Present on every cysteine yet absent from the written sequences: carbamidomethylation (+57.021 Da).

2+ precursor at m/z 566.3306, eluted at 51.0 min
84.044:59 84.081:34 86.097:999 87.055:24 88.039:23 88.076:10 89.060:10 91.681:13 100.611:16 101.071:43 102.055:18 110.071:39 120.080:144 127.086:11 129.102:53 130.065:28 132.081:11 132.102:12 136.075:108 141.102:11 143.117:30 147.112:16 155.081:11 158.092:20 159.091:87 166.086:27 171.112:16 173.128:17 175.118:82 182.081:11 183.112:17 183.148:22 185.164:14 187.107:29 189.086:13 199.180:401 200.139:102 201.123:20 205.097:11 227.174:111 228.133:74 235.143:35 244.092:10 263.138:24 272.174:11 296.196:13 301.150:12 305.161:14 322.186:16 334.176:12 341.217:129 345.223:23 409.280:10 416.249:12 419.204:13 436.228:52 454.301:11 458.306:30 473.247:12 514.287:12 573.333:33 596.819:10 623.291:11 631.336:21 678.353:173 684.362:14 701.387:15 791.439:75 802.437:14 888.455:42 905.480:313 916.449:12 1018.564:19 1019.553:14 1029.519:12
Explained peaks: 175.118 (y1), 322.186 (y2), 436.228 (y3), 678.353 (y5), 791.439 (y6), 905.480 (y7), 1018.564 (y8), 227.174 (b2), 341.217 (b3), 454.301 (b4), 158.092 (y1-NH3), 305.161 (y2-NH3), 419.204 (y3-NH3), 888.455 (y7-NH3), 199.180 (a2), 200.139 (internal IN-CO), 228.133 (internal IN), 244.092 (internal EN), 84.044 (imm E-H2O), 86.097 (imm L/I), 87.055 (imm N), 102.055 (imm E), 120.080 (imm F)
What it could be:
  LINLLENFR | confident, 99%
Mods: none; Elemental formula: C52H86N14O14; Mass error: +1.6 ppm; Intensity explained: 72%; Cleavages seen: 7 of 8; Neutral mass: 1130.647 Da; Order not shown by the fragments: L5-E6

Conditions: The sample: genotype: wild type; material: liver. Peptides were generated by digestion with trypsin. Ion dissociation was performed by HCD.